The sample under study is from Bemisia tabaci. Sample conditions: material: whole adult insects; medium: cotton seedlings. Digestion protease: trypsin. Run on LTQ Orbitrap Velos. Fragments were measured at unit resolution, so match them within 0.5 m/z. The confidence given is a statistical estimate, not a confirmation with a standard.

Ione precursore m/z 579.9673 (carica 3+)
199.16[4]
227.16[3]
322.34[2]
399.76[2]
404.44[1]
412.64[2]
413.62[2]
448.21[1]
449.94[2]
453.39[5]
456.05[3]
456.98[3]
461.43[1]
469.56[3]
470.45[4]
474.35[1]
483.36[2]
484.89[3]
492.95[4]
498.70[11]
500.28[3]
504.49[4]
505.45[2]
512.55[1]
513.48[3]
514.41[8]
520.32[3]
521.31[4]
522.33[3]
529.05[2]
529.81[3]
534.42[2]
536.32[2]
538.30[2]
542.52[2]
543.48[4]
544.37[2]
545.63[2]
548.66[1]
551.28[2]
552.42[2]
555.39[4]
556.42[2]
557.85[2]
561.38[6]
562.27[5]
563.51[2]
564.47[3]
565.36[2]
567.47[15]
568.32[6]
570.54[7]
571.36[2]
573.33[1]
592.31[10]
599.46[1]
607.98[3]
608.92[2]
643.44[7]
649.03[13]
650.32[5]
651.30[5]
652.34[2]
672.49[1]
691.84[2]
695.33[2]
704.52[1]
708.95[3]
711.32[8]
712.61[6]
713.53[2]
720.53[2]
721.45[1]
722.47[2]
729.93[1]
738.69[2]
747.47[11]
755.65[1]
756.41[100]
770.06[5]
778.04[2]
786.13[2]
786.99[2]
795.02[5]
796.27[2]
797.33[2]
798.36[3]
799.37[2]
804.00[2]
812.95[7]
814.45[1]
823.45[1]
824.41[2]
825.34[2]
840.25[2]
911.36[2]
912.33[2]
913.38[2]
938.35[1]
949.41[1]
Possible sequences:
  LLSQLSQKEEEMFR	firm, 99%
Modified residues: none | Precursor error: +1.9 ppm | Matched intensity: 41% | Bond coverage: 7 of 13 | Organism: Bemisia tabaci | Neutral mass: 1736.880 Da | Order taken from the database: S3-Q4, S6-K8, E10-M12, F13-R14
Peak labels: a2 at 199.16; y2 at 322.34; y12-H2O+++ at 498.70; b5 at 555.39; y9++ at 592.31; y10++ at 649.03; y5 at 711.32; y12-H2O++ at 747.47; y12++ at 756.41; y13++ at 812.95; y6 at 840.25